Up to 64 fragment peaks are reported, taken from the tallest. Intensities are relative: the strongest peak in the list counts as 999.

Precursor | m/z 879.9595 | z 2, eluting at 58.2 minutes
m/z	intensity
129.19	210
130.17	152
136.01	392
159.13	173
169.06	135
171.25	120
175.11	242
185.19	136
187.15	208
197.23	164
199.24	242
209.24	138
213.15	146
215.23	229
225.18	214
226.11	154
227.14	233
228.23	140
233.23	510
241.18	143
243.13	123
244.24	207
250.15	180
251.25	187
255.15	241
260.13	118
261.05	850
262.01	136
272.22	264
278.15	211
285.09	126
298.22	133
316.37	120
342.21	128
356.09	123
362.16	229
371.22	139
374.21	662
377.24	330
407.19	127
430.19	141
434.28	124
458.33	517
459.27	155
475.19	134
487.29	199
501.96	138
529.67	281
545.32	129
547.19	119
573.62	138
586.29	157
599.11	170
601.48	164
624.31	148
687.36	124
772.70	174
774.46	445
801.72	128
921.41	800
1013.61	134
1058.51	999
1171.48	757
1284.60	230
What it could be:
1. ITPYLLHFSNDSVPR	99%
Modifications: none; Chemical formula: C81H123N21O23; Calculated monoisotopic mass: 1757.9101 Da; Precursor error: -3.2 ppm; Bond coverage: 11 of 14; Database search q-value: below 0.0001; Protein match: Phosphoinositide 3-kinase regulatory subunit 4 (PIK3R4, Q99570); Taxon: Homo sapiens; Precursor neutral mass: 1757.904 Da; Residues whose order the peaks leave open: I1-T2, P3-Y4, N10-D11
Peak identities: 136.01 (imm(Y)), 175.11 (y(1)+), 187.15 (a(2)+), 197.23 (b(2)-H2O+), 215.23 (b(2)+), 255.15 (y(2)-NH3+), 272.22 (y(2)+), 371.22 (y(3)+), 458.33 (y(4)+), 459.27 (y(4)+ isotope), 475.19 (b(4)+), 586.29 (y(10)++), 687.36 (y(6)+), 774.46 (y(7)+), 921.41 (y(8)+), 1058.51 (y(9)+), 1171.48 (y(10)+), 1284.60 (y(11)+ or b(11)-NH3+)

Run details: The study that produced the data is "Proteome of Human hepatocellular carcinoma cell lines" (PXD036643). Sample species: Homo sapiens. Sample conditions: run type: fraction series; strain: HCCLM3; material: cultured cells; health: hepatocellular carcinoma; medium: DMEM with 10% fetal bovine serum; extract: whole-cell lysate tryptic peptides, high-pH reversed-phase fractionated; fraction: 1. Protein digestion was performed with trypsin. The spectra come from Q Exactive HF, and fragmentation was by HCD. Fragment tolerance: 0.5 m/z.